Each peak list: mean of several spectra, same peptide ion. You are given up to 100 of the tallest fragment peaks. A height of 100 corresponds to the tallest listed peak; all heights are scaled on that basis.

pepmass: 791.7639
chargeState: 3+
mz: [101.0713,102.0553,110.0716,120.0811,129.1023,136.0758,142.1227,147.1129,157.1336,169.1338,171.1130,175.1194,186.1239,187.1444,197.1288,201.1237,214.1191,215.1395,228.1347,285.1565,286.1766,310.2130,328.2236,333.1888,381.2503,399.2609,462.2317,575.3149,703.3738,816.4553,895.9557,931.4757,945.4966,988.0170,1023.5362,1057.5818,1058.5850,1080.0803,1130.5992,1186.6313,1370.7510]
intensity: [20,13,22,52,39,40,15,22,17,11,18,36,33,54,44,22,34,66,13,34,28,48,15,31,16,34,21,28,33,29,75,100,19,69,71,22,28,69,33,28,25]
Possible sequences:
#1 ITLALAGFRQEDLEIQLEGTR (prob. 99%)
Modified residues: none
Chemical formula: C104H173N29O34
Theoretical neutral mass: 2372.2700 Da
Share of listed intensity explained: 72%
Cleavages seen: 14 of 20
Protein match: Small heat shock protein IbpB (ibpB, P0C058)
Location: 47-67
Protein's organism: Escherichia coli
Fragment ions:
- 101.0713: Imm-Q
- 102.0553: Imm-E
- 120.0811: Imm-F
- 175.1194: y1
- 187.1444: a2
- 197.1288: b2-H2O
- 215.1395: b2
- 286.1766: int. TLA
- 310.2130: b3-H2O
- 328.2236: b3
- 333.1888: y3
- 381.2503: b4-H2O
- 399.2609: b4
- 462.2317: y4
- 575.3149: y5
- 703.3738: y6
- 816.4553: y7
- 895.9557: y15(2+)
- 931.4757: y16(2+)
- 945.4966: y8
- 988.0170: y17(2+)
- 1023.5362: y18(2+)
- 1058.5850: y9
- 1080.0803: y19(2+)
- 1130.5992: y20(2+)

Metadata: Derived from Escherichia coli. The method of fragmentation was HCD.